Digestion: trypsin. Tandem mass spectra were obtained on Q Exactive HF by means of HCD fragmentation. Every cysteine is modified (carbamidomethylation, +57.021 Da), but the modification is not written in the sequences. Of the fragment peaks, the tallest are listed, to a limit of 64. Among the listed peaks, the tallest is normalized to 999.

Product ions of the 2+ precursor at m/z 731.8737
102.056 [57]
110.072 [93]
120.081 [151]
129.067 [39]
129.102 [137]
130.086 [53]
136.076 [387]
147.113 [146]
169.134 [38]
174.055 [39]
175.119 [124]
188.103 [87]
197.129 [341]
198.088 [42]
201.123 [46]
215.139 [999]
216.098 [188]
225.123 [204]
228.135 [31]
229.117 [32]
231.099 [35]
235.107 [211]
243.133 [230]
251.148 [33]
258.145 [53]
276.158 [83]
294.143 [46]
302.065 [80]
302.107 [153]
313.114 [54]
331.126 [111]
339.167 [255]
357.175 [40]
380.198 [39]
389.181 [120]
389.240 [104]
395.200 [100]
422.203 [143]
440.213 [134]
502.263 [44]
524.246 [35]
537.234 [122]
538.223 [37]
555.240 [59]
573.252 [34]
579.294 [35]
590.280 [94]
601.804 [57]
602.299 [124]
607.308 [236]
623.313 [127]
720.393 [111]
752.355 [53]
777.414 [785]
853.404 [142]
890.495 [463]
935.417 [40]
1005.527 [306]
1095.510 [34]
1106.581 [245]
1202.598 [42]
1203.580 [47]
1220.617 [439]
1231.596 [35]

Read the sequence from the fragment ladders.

Neutral precursor mass: 1461.733 Da, from m/z 731.8737 at charge 2+.

Here is the y series, read from the C-terminus and starting from water plus a proton (19.018):
y1 147.113: +128.095 = K
y2 276.158: +129.045 = E
y3 389.240: +113.082 = L/I
y? 607.308: +218.068 = a gap, perhaps A + M(+15.99), or M + S
y? 720.393: +113.085 = L/I
y? 777.414: +57.021 = G
y? 890.495: +113.081 = L/I
y? 1005.527: +115.032 = D
y? 1106.581: +101.054 = T
y? 1220.617: +114.036 = N
Step from the last y ion to MH+: 242.12 = a gap, perhaps E + L/I, or K + N

From the N-terminus, the b series, with one proton (1.007) as its origin:
b2 243.133: +242.126 = a gap, perhaps E + L/I, or K + N
b3 357.175: +114.042 = N
b5 573.252: +216.077 = a gap, perhaps D + T, or E + S

Combined: [gap 242.126]NTDLGL[gap 218.068]LEK. These steps give only the mass of each gap. L stands for leucine or isoleucine, which have the same mass.

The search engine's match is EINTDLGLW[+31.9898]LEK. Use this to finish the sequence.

242.126: EI, 242.127 by calculation
218.068: W[+31.9898], 218.069 by calculation
Peptide mass: 1461.735 Da (calculated).

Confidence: very likely, 90%
Identified fragments: 102.056 a1, 129.102 y1-H2O, 130.086 y1-NH3, 147.113 y1, 188.103 int NT-CO, 198.088 int NT-H2O, 201.123 int DL-CO, 215.139 a2, 216.098 int NT, 225.123 b2-H2O, 228.135 int IN, 229.117 int DL, 243.133 b2, 258.145 y2-H2O, 276.158 y2, 313.114 int NTD-H2O, 331.126 int NTD, 339.167 b3-H2O, 357.175 b3, 389.181 int GLW[+31.9898], 389.240 y3, 440.213 b4-H2O, 502.263 int LGLW[+31.9898], 555.240 b5-H2O, 573.252 b5, 590.280 y4-NH3, 601.804 y10-H2O²⁺, 602.299 y10-NH3²⁺, 607.308 y4, 720.393 y5, 777.414 y6, 890.495 y7, 1005.527 y8, 1106.581 y9, 1202.598 y10-H2O, 1203.580 y10-NH3, 1220.617 y10